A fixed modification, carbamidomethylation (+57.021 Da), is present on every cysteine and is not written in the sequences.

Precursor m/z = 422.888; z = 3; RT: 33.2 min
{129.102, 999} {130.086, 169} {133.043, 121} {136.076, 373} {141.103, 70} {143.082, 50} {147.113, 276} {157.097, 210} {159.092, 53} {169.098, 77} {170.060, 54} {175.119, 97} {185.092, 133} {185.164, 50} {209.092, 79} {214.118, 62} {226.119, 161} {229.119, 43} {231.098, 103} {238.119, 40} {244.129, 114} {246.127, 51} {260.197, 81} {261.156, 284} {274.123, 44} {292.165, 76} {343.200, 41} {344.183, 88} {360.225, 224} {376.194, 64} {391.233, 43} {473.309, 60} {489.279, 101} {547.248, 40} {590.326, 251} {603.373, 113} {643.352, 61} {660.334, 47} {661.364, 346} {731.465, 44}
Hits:
* YKVENCLVNK | 99%
Modifications: only the fixed ones; Calculated mass: 1265.6438 Da; Backbone bonds with an ion: 6 of 9; Measured neutral mass: 1265.642 Da; Stretches of unproven order: Y1-K2, E4-C6
Fragment ions:
{129.102, 999} [y1-H2O+] {130.086, 169} [y1-NH3+] {133.043, 121} [imm C(cam)] {136.076, 373} [imm Y] {141.103, 70} [unassigned] {143.082, 50} [unassigned] {147.113, 276} [y1+] {157.097, 210} [unassigned] {159.092, 53} [unassigned] {169.098, 77} [unassigned] {170.060, 54} [unassigned] {175.119, 97} [unassigned] {185.092, 133} [unassigned] {185.164, 50} [unassigned] {209.092, 79} [unassigned] {214.118, 62} [unassigned] {226.119, 161} [unassigned] {229.119, 43} [unassigned] {231.098, 103} [unassigned] {238.119, 40} [unassigned] {244.129, 114} [y2-NH3+] {246.127, 51} [unassigned] {260.197, 81} [unassigned] {261.156, 284} [y2+] {274.123, 44} [unassigned] {292.165, 76} [b2+] {343.200, 41} [y3-NH3+] {344.183, 88} [unassigned] {360.225, 224} [y3+] {376.194, 64} [unassigned] {391.233, 43} [b3+] {473.309, 60} [y4+] {489.279, 101} [unassigned] {547.248, 40} [unassigned] {590.326, 251} [unassigned] {603.373, 113} [unassigned] {643.352, 61} [unassigned] {660.334, 47} [unassigned] {661.364, 346} [unassigned] {731.465, 44} [unassigned]

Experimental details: Protease used: trypsin. Data acquired on Q Exactive.